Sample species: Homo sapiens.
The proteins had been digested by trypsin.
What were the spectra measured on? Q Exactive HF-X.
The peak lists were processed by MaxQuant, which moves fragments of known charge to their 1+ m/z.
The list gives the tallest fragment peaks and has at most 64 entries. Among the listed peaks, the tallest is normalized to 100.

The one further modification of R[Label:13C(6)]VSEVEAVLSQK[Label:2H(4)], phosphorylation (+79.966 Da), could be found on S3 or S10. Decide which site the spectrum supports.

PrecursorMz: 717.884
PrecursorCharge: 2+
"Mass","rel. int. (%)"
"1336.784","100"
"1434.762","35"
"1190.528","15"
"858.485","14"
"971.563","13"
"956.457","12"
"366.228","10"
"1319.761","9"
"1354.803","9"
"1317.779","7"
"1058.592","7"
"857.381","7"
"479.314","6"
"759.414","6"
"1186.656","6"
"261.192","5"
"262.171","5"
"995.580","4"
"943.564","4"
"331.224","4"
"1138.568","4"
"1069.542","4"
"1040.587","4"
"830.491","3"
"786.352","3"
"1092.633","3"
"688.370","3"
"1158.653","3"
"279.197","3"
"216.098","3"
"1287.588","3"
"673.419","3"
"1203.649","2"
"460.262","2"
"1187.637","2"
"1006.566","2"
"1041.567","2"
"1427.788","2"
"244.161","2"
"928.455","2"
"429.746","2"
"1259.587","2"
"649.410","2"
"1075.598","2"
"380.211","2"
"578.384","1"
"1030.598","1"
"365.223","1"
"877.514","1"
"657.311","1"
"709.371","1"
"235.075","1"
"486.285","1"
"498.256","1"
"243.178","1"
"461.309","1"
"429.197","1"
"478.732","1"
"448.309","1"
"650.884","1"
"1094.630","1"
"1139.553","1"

The ion evidence from y3 at 366.228, b7 at 857.381 and b8 at 956.457 matches a modified S3 and not a modification on S10. The residue carrying it is S3: R[Label:13C(6)]VS[Phospho]EVEAVLSQK[Label:2H(4)].

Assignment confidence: 99%
Matched peaks: 279.197 -> y2; 366.228 -> y3; 479.314 -> y4; 578.384 -> y5; 1006.566 -> y9; 429.197 -> b3; 657.311 -> b5; 786.352 -> b6; 857.381 -> b7; 956.457 -> b8; 478.732 -> b8++; 1069.542 -> b9; 262.171 -> y2-NH3; 461.309 -> y4-H2O; 1075.598 -> y10-H3PO4; 331.224 -> b3-H3PO4; 460.262 -> b4-H3PO4; 688.370 -> b6-H3PO4; 759.414 -> b7-H3PO4; 380.211 -> b7-H3PO4++; 858.485 -> b8-H3PO4; 429.746 -> b8-H3PO4++; 971.563 -> b9-H3PO4; 486.285 -> b9-H3PO4++; 1058.592 -> b10-H3PO4; 1138.568 -> b10-H2O; 1139.553 -> b10-NH3; 1186.656 -> b11-H3PO4; 709.371 -> precursor-NH3++; 1434.762 -> precursor